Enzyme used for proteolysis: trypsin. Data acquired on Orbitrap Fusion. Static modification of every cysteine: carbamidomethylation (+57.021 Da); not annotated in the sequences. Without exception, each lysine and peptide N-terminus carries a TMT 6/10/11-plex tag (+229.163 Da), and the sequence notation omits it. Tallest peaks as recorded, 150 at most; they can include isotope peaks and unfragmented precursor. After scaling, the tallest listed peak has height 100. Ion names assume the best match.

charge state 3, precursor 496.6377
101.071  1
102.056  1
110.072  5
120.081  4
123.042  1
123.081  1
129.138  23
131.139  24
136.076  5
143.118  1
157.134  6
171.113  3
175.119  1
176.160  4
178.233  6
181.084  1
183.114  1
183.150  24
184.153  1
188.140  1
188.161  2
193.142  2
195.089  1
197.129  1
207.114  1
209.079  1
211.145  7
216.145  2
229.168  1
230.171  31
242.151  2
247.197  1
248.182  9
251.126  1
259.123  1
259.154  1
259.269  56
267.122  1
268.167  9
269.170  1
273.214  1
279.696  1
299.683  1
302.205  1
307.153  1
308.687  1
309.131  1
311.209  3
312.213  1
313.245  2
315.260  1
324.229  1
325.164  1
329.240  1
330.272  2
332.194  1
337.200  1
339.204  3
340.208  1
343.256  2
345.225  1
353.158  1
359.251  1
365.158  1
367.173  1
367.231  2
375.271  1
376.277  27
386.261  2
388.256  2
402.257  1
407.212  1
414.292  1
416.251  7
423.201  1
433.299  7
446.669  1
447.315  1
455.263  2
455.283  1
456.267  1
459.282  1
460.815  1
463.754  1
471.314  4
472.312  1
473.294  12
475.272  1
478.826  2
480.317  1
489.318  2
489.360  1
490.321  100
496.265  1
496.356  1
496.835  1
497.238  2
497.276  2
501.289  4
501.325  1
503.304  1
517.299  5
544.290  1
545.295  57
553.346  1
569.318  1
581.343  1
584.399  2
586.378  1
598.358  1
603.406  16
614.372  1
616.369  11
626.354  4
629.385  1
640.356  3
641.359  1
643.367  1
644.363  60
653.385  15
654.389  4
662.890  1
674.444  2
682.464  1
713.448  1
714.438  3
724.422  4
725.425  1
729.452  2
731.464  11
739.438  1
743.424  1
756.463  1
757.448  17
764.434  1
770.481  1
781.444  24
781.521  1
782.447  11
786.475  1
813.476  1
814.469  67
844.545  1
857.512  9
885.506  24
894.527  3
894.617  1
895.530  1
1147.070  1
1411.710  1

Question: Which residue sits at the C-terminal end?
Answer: The residue is lysine (K).

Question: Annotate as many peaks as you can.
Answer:
m/z 102.06: E immonium
m/z 129.14: tag reporter
m/z 131.14: tag reporter
m/z 143.12: int LG-CO
m/z 171.11: int LG
m/z 230.17: tag ion
m/z 242.15: int LGA
m/z 302.21: y_3(2+)
m/z 359.25: y_1-NH3
m/z 376.28: y_1
m/z 388.26: a_1
m/z 416.25: b_1
m/z 472.31: y_2-H2O
m/z 473.29: y_2-NH3
m/z 490.32: y_2
m/z 517.30: a_2
m/z 545.30: b_2
m/z 586.38: y_3-NH3
m/z 603.41: y_3
m/z 616.37: a_3
m/z 626.35: b_3-H2O
m/z 644.36: b_3
m/z 674.44: y_4
m/z 714.44: y_5-NH3
m/z 729.45: a_4
m/z 731.46: y_5
m/z 739.44: b_4-H2O
m/z 757.45: b_4
m/z 786.48: a_5
m/z 814.47: b_5
m/z 844.55: y_6
m/z 857.51: a_6
m/z 885.51: b_6

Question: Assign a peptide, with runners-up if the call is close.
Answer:
#1 WEVLGAINK (prob. 0.99)

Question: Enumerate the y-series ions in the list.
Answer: y1, y2, y3, y4, y5 and y6.

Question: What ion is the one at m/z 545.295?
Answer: m/z 545.295 is identified as b_2, representing the first 2 residues (WE), charge 1+.

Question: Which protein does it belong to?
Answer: Uncharacterized protein YtqA (ytqA, O35008), residues 292 to 300.